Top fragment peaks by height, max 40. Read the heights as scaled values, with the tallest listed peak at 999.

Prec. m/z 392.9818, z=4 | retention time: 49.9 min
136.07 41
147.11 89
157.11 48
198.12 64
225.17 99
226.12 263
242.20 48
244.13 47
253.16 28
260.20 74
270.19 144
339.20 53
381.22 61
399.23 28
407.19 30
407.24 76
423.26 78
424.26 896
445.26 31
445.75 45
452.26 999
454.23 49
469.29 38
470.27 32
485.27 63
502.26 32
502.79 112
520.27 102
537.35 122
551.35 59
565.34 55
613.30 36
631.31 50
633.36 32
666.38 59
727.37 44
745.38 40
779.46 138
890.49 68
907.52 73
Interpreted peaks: none
Peptide matches: none found

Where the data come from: The sample was obtained from Mus musculus. The study asks how the Rac-GEF Tiam1 controls neutrophil adhesion, migration and effector responses. Proteins binding nucleotide-free GST-Rac1-G15A were pulled down from fMLP-stimulated wild type and Tiam1 knockout mouse neutrophils and identified by mass spectrometry. Sample conditions: material: neutrophils; treatment: fMLP; bait GST-Rac1-G15A; extract: GST-Rac1-G15A pull-down, high-pH reversed-phase fractions. The digestion used trypsin. Which instrument and fragmentation? Orbitrap Fusion Lumos and HCD.